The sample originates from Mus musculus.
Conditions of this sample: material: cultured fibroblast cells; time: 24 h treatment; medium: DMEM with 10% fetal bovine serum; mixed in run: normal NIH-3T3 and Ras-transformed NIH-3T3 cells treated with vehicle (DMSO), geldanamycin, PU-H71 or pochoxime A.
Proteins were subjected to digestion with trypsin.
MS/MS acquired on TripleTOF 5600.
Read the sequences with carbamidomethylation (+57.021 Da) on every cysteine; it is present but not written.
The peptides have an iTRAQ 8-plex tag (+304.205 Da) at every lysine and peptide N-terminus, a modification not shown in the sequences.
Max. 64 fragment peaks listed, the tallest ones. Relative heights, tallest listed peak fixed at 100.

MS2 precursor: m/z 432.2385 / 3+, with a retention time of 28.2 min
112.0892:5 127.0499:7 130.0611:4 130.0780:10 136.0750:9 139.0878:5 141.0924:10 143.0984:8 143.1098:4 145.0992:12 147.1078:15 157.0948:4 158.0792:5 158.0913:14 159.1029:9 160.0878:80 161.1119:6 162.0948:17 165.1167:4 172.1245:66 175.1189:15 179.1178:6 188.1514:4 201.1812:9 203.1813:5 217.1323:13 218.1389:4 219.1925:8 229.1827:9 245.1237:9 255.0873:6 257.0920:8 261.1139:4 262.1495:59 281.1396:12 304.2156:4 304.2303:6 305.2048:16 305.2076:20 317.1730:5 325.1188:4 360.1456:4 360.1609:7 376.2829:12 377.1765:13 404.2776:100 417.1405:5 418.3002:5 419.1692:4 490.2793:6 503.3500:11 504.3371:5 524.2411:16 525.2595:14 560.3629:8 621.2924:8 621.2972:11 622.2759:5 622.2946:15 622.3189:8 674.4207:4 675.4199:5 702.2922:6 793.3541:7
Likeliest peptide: VVGNPFDSR
Reliability: very strong
Modified residues: only the fixed ones; Theoretical neutral mass: 1293.6984 Da; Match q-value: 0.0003
Matched peaks:
* 175.1189 = y1
* 262.1495 = y2
* 377.1765 = y3
* 524.2411 = y4
* 621.2972 = y5
* 404.2776 = b1
* 503.3500 = b2
* 560.3629 = b3
* 674.4207 = b4
* 158.0913 = y1-NH3
* 245.1237 = y2-NH3
* 360.1456 = y3-NH3
* 376.2829 = a1